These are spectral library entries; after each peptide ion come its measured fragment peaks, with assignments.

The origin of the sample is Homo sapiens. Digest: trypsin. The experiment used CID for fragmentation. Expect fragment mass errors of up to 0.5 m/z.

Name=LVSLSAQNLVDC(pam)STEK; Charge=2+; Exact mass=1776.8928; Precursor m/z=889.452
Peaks
871.58 ... 100
753.37 ... 83 (y6)
872.43 ... 61
725.38 ... 61
783.71 ... 60 (y14²⁺)
852.44 ... 54 (y7)
1079.57 ... 45 (y9)
870.62 ... 45
853.64 ... 43
638.37 ... 38 (y5)
740.24 ... 36 (y13²⁺)
845.32 ... 32
1207.76 ... 29 (y10)
754.31 ... 27 (y6 13C)
844.03 ... 27
873.33 ... 26
856.62 ... 25
1365.67 ... 25 (y12)
1080.61 ... 24 (y9 13C)
1025.77 ... 21 (b10)
671.21 ... 21
1279.74 ... 20 (y11 13C)
1278.71 ... 20 (y11)
708.58 ... 20
965.51 ... 20 (y8)
774.65 ... 20
866.88 ... 19
1366.77 ... 18 (y12 13C)
966.56 ... 16
837.12 ... 15
854.52 ... 15
909.61 ... 15 (b9-NH3)
825.39 ... 14
609.44 ... 14
1140.77 ... 14 (b11)
1190.59 ... 14 (y10-NH3)
758.52 ... 14
1007.79 ... 14
795.56 ... 13 (b8-H2O)
813.37 ... 13 (b8)
464.32 ... 12 (y4)
564.36 ... 12
1191.66 ... 12 (y10-NH3 13C)
639.36 ... 12 (y5 13C)
859.16 ... 12
546.30 ... 11
828.42 ... 11
1566.81 ... 11
703.32 ... 11
719.54 ... 11
800.30 ... 11
857.66 ... 11
826.47 ... 11
1008.76 ... 10
790.01 ... 10
817.68 ... 10
699.40 ... 10 (b7)
626.42 ... 10
829.37 ... 10
775.59 ... 10
831.46 ... 10
846.49 ... 10
820.45 ... 9
581.43 ... 9
Conf.: highly likely, 90%